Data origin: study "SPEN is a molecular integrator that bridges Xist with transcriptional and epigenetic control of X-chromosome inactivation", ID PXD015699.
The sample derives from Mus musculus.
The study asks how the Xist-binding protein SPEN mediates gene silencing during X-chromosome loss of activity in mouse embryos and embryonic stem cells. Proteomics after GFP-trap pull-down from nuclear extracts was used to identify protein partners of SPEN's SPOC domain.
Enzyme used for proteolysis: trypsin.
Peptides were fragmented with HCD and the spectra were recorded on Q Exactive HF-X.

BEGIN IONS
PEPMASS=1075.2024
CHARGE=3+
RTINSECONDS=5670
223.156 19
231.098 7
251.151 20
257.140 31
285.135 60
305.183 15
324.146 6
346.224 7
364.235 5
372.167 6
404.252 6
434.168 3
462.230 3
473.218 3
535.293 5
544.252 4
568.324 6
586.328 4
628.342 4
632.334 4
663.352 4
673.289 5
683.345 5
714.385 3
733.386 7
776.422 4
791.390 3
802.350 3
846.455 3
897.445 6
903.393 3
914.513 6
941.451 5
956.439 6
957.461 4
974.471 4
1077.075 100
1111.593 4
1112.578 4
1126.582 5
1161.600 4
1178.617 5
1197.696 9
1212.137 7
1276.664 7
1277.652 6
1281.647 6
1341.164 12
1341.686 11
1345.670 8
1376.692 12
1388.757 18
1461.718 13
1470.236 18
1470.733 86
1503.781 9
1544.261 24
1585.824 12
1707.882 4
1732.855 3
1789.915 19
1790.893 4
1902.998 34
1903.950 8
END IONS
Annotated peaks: {"y3 +TGK": 305.183, "y4 +V": 404.252, "y5 +M": 535.293, "y6 +Q": 663.352, "y7 +L": 776.422, "y18²⁺": 1111.593, "y25²⁺": 1470.236, "b2 +HF": 285.135, "b3 +S": 372.167, "b4 +T": 473.218, "b5 +A": 544.252, "b6 +E": 673.289, "b7 +E": 802.350, "b8 +T": 903.393, "y25-NH3²⁺": 1461.718, "a2": 257.140}
Best match: HFSTAEETVQEEEKEIYRQLLQMVTGK
Match confidence: 99%
Mods: none
Formula: C140H223N37O48S
Calculated monoisotopic mass: 3222.5867 Da
Precursor error: -0.4 ppm
Backbone bonds with an ion: 13 of 26
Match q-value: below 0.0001
Species: Mus musculus